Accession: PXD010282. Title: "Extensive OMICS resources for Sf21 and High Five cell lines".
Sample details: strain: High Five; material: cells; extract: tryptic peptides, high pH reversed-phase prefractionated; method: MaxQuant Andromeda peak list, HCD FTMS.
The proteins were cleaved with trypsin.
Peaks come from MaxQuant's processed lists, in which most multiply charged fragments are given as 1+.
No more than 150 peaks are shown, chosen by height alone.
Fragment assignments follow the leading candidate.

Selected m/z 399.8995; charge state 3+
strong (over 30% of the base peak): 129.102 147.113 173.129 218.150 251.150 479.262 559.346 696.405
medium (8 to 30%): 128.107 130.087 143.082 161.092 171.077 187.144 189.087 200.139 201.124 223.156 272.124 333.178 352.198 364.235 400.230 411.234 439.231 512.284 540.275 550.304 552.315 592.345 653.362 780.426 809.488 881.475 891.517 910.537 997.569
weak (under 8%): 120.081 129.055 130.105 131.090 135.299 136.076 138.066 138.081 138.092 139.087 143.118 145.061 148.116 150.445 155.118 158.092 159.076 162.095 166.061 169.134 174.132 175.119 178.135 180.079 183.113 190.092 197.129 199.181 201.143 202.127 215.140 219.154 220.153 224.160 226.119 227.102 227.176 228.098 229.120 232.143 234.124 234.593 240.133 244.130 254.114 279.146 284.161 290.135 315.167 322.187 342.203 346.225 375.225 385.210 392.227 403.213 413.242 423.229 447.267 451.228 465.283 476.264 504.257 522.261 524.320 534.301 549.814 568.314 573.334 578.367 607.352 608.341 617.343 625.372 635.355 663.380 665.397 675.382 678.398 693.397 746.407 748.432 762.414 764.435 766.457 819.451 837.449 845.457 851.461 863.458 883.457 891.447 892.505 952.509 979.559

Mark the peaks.
147.113: y1, 218.150: y2, 333.178: y3, 559.346: y5, 696.405: y6, 809.488: y7, 910.537: y8, 997.569: y9, 549.814: y10^2, 201.124: b2, 129.102: y1-H2O, 130.087: y1-NH3, 200.139: y2-H2O, 315.167: y3-H2O, 678.398: y6-H2O, 979.559: y9-H2O, 183.113: b2-H2O, 173.129: a2, 161.092: int(TS-CO), 171.077: int(TS-H2O), 187.144: int(TI-CO), 189.087: int(TS), 197.129: int(TI-H2O), 199.181: int(LI-CO), 215.140: int(TI), 223.156: int(IH-CO), 227.176: int(LI), 229.120: int(ID), 251.150: int(IH), 272.124: int(TST-H2O), 290.135: int(TST), 342.203: int(LID), 352.198: int(TIH), 364.235: int(IHL), 413.242: int(LIDA), 439.231: int(STIH), 465.283: int(TIHL), 479.262: int(HLID), 130.105: y1-H2O M+1, 131.090: y1-NH3 M+1, 148.116: y1 M+1, 162.095: int(TS-CO) M+1, 174.132: a2 M+1, 190.092: int(TS) M+1, 201.143: y2-H2O M+1, 202.127: b2 M+1, 219.154: y2 M+1, 224.160: int(IH-CO) M+1

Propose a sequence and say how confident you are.
VTSTIHLIDAK
Chance of being right: 0.99